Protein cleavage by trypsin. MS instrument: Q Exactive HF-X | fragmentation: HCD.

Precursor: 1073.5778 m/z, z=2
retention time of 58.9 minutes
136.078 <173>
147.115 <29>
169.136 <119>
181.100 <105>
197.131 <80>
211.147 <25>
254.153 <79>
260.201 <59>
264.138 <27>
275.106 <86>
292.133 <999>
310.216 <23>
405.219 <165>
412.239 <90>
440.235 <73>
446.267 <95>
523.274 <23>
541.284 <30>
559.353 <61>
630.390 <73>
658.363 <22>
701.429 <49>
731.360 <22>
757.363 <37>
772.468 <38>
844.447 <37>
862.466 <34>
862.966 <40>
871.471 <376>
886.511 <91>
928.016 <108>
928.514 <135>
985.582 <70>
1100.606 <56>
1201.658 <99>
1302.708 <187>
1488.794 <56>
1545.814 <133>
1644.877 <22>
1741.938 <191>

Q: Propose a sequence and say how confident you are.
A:
#1 YQIPVGWTTDVNAAALGEIK [0.99]

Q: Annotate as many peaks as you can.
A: 292.133 is b(2) | 871.471 is y(17)++ | 1741.938 is y(17) | 1302.708 is y(13) | 136.078 is Y immonium | 405.219 is b(3) | 928.514 is y(18)++ iso1 | 1545.814 is y(15) | 169.136 is int. PV-CO | 928.016 is y(18)++ | 1201.658 is y(12) | 446.267 is y(4) | 886.511 is y(9) | 275.106 is b(2)-NH3 | 197.131 is int. PV | 254.153 is int. PVG | 440.235 is int. PVGW | 630.390 is y(6) | 985.582 is y(10) | 559.353 is y(5) | 260.201 is y(2) | 1488.794 is y(14) | 1100.606 is y(11) | 701.429 is y(7) | 862.966 is y(17)-NH3++ | 772.468 is y(8) | 844.447 is b(7) | 862.466 is y(17)-H2O++ | 541.284 is int. PVGWT | 147.115 is y(1) | 264.138 is a(2) | 211.147 is int. IP | 310.216 is int. IPV | 658.363 is b(6) | 1644.877 is y(16)

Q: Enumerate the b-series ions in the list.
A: b2, b3, b6 and b7.

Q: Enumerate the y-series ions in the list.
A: y1, y2, y4, y5, y6, y7, y8, y9, y10, y11, y12, y13, y14, y15, y16, y17 and y18.

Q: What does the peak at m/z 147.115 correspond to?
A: For m/z 147.115, the assignment is y(1): the last residue (K), charge 1+.